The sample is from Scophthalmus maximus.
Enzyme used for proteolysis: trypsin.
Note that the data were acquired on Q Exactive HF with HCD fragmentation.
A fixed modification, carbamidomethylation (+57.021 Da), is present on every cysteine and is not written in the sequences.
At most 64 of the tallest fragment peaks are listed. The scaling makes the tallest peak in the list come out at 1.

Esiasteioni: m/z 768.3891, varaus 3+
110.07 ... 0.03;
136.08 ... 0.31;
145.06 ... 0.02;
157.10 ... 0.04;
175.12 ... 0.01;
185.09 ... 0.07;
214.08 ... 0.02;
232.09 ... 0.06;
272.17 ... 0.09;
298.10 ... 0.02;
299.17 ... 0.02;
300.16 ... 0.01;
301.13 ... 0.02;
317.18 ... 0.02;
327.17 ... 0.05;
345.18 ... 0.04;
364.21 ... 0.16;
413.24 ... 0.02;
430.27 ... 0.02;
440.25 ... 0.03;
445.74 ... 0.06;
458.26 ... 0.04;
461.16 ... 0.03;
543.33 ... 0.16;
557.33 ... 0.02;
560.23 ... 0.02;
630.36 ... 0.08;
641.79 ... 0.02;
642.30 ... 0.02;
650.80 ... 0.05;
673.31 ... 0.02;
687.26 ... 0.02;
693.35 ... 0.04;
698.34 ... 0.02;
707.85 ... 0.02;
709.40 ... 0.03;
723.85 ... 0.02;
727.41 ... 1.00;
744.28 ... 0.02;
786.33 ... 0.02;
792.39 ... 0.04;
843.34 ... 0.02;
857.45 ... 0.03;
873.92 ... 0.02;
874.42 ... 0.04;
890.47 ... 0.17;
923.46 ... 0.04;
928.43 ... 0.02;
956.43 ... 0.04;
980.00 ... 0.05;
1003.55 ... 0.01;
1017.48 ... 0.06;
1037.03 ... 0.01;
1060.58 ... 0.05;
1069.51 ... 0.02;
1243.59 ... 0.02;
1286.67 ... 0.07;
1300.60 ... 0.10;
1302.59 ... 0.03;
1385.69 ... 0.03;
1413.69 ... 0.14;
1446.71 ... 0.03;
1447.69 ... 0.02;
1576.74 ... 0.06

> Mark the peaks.
ion	m/z
y1+ +R	175.12
y5+	543.33
y5++	272.17
y6+ +S	630.36
y7+ +P	727.41
y7++	364.21
y8+ +Y	890.47
y8++	445.74
y9+ +L	1003.55
y10+ +G	1060.58
y12+ +PE	1286.67
y13+ +C	1446.71
y13++	723.85
y14++ +H	792.39
y15++ +Y	873.92
y16++ +V	923.46
y17++ +L	980.00
b2+ +SG	145.06
b3+ +S	232.09
b4+ +L	345.18
b5+ +L	458.26
b6+ +V	557.33
b8+ +YH	857.45
b9+ +C	1017.48
b11+ +PE	1243.59
b12+ +G	1300.60
b12++	650.80
b13+ +L	1413.69
b14+ +Y	1576.74
y7-H2O+	709.40
b3-H2O+	214.08
b4-H2O+	327.17
b5-H2O+	440.25
b12-H2O++	641.79
b13-H2O++	698.34
a4+	317.18
a5+	430.27
a13+	1385.69
int(PS-CO)	157.10
int(PS)	185.09
int(HC)	298.10
int(EGL)	300.16
int(YH)	301.13
int(YHC)	461.16
int(VYHC)	560.23
H immonium	110.07
Y immonium	136.08
b12-H2O++ isotope	642.30

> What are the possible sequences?
SGSLLVYHCPEGLYPSPALSR (confidence 0.99)

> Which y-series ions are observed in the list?
y1, y5, y6, y7, y8, y9, y10, y12, y13, y14, y15, y16 and y17.

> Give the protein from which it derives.
C3/C5 convertase (LOC118301188, A0A8D3ADK6), residues 57 to 77 (other genes whose proteins hold it: 1).

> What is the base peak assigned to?
The peak at m/z 727.41 belongs to y7+, i.e. the last 7 residues (PSPALSR), charge 1+.